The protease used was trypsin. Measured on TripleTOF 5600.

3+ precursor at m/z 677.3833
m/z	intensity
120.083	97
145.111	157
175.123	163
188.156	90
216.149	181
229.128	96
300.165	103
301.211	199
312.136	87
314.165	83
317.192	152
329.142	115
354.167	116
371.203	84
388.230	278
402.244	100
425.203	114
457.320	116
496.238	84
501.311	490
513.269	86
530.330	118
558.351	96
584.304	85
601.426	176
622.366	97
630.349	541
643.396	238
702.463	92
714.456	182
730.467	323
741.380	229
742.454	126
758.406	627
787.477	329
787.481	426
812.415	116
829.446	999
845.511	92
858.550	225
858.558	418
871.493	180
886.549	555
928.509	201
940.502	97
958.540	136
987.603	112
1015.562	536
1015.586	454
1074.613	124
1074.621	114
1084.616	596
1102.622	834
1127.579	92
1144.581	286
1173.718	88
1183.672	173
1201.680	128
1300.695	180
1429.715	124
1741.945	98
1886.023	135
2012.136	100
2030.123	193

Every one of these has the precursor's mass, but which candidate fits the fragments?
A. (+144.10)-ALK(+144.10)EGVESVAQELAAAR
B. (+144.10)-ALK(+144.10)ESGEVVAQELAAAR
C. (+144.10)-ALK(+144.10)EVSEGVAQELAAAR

Answer: A, (+144.10)-ALK(+144.10)EGVESVAQELAAAR. Matches (b and y ions) = 19 for A, 14 for B and 14 for C.

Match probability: 0.99
Assigned peaks: 216.15 is b1, 229.13 is y2-NH3, 300.17 is y3-NH3, 301.21 is b3²⁺, 317.19 is y3, 329.14 is int AQE, 371.20 is y4-NH3, 388.23 is y4, 402.24 is int K(+144.10)E, 501.31 is y5, 601.43 is b3, 630.35 is y6, 730.47 is b4, 741.38 is y7-NH3, 758.41 is y7, 787.48 is b5, 812.42 is y8-NH3, 829.45 is y8, 858.56 is a6, 886.55 is b6, 928.51 is y9, 987.60 is a7, 1015.56 is y10, 1015.59 is b7, 1084.62 is b8-H2O, 1102.62 is b8, 1127.58 is y11-NH3, 1144.58 is y11, 1183.67 is b9-H2O, 1201.68 is b9, 1300.70 is y13, 1429.72 is y14, 2030.12 is parent